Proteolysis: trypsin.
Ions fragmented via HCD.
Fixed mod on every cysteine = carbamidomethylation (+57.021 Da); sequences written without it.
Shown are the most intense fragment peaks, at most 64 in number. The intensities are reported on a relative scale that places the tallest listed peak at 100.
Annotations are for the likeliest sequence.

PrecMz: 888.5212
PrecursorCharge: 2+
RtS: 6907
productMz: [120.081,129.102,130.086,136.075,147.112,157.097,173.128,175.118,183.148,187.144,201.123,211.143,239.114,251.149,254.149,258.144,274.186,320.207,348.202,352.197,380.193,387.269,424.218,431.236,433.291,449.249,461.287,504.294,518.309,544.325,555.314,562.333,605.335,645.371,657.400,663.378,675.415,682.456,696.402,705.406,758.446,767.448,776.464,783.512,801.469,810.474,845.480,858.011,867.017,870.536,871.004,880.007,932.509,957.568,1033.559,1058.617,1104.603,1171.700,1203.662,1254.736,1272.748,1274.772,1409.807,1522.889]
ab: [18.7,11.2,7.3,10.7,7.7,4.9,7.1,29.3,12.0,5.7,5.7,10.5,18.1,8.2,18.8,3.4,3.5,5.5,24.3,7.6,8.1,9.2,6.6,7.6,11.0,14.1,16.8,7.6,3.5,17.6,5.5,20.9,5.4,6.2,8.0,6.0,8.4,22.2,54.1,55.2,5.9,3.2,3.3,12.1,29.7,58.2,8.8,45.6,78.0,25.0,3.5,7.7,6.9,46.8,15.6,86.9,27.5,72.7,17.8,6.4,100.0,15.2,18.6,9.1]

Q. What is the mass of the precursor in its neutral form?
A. It comes to 1775.028 Da, via (m/z − 1.00728) × 2.

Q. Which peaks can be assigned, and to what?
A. 1272.748 y12, 1058.617 y10, 1171.700 y11, 810.474 y15++, 705.406 y13++, 696.402 y13-H2O++, 957.568 y9, 801.469 b15++, 175.118 y1, 870.536 y8, 348.202 PLH internal, 682.456 y6, 562.333 PLHTL internal, 254.149 b2, 1409.807 y13, 239.114 HT internal, 449.249 PLHT internal, 783.512 y7, 183.148 PL-CO internal, 129.102 a1, 211.143 PL internal, 387.269 y3, 1522.889 y14, 251.149 LH internal, 880.007 precursor-NH3++, 352.197 LHT internal, 504.294 b4, 1254.736 y12-H2O, 663.378 PLHTLT internal, 605.335 b5, 157.097 b1, 274.186 y2

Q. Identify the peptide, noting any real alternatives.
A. [+43.0058]-LPLHTLTSSTPVVLVR - almost certain

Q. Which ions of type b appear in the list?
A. b1, b2, b4, b5 and b15.

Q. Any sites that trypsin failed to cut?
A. There are none.